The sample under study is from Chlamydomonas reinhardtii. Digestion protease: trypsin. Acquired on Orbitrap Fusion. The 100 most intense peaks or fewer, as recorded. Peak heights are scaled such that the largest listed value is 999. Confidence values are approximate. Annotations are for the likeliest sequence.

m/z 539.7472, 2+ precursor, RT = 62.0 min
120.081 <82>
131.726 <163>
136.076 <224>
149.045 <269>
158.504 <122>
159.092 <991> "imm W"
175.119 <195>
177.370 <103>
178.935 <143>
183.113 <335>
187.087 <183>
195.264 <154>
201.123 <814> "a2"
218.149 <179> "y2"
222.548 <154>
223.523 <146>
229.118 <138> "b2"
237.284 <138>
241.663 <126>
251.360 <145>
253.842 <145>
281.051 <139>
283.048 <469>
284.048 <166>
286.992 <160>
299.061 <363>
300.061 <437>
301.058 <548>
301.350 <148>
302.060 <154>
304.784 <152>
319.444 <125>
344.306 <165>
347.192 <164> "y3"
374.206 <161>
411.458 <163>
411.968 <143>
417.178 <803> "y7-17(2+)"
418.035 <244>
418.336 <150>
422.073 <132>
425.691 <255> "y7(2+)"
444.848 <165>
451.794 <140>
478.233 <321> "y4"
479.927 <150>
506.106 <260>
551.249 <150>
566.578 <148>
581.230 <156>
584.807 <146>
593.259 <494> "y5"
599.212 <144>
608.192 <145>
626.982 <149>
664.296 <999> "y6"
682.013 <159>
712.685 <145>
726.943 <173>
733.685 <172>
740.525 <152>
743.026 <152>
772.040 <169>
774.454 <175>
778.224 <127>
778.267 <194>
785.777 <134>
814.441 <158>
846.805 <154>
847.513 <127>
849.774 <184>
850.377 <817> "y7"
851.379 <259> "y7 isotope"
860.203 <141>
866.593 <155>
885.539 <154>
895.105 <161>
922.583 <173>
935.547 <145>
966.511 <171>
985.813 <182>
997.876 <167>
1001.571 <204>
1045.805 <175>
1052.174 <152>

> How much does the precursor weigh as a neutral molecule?
1077.480 Da [(m/z − 1.00728) × 2].

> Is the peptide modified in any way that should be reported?
No reportable modification.

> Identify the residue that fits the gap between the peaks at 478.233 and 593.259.
They sit 115.026 apart, and that matches aspartate (D) (residue mass 115.027).

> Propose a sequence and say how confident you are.
EVWADMEAK, probability 99%

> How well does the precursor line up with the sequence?
theoretical_mz=539.7473; error=-0.2 ppm.

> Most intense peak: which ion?
m/z 664.296: y6, the last 6 residues (ADMEAK), charge 1+.